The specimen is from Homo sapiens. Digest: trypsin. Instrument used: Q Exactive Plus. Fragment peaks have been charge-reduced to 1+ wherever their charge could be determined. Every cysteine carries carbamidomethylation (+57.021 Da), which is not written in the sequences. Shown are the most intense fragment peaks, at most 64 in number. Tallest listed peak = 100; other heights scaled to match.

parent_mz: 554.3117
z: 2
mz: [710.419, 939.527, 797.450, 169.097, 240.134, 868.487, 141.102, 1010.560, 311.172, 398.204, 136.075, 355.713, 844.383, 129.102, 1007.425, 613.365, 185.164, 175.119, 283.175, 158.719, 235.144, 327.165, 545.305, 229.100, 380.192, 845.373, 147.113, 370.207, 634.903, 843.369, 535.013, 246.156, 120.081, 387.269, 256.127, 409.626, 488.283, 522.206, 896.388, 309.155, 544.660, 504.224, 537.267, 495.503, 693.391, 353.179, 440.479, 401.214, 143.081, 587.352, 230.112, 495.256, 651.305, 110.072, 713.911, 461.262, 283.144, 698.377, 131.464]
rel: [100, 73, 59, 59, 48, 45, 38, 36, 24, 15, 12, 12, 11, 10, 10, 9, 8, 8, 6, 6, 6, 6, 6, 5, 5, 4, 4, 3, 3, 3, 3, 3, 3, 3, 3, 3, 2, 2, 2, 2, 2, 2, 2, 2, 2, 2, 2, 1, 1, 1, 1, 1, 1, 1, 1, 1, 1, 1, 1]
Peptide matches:
* PAAASPPEVIR, near certain, 99%
Mods: none
Calculated monoisotopic mass: 1106.6084 Da
Cleavages seen: 8 of 10
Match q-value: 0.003
Measured neutral mass: 1106.609 Da
Fragment assignments:
ion	m/z
y1	175.119
y3	387.269
y5	613.365
y6	710.419
y6^2	355.713
y7	797.450
y8	868.487
y9	939.527
y10	1010.560
b2	169.097
b3	240.134
b4	311.172
b5	398.204
b6	495.256
y6-17	693.391
y9-18^2	461.262
b5-18	380.192
a2	141.102
a4	283.175
a5	370.207
precursor-18^2	545.305
internal AA	143.081
internal AAS	230.112
internal ASP	256.127
internal AASP	327.165
internal ASPP	353.179